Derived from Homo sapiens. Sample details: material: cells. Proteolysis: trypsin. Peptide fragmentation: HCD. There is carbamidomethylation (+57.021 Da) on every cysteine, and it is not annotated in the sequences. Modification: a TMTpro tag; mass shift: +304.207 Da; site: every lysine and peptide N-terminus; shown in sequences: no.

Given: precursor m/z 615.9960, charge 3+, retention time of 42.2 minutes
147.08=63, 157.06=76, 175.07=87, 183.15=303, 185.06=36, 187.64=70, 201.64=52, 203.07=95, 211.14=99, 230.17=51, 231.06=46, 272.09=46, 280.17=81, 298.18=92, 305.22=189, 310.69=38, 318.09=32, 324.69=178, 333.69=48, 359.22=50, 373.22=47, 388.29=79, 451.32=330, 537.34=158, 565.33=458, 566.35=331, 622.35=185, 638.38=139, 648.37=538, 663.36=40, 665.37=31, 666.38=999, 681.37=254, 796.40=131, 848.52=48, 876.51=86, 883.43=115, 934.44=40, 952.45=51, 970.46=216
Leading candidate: PYTPISSDDDK
How sure: 0.99
Calculated mass: 1844.9653 Da; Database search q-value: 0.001; Protein match: NADH-cytochrome b5 reductase 3 (CYB5R3, P00387); Organism: Homo sapiens; Neutral mass: 1844.966 Da; Order taken from the database: P1-Y2, P4-I5
Peaks accounted for:
* 451.32 = y1 +K
* 566.35 = y2 +D
* 681.37 = y3 +D
* 796.40 = y4 +D
* 883.43 = y5 +S
* 970.46 = y6 +S
* 565.33 = b2 +PY
* 666.38 = b3 +T
* 876.51 = b5 +PI
* 663.36 = y3-H2O
* 952.45 = y6-H2O
* 648.37 = b3-H2O
* 537.34 = a2
* 638.38 = a3
* 848.52 = a5
* 147.08 = internal SS-CO
* 157.06 = internal SS-H2O
* 175.07 = internal SS
* 183.15 = internal PI-CO
* 185.06 = internal SD-H2O
* 203.07 = internal SD
* 211.14 = internal PI
* 231.06 = internal DD
* 280.17 = internal PIS-H2O
* 298.18 = internal PIS
* 318.09 = internal SDD
* 305.22 = intact tag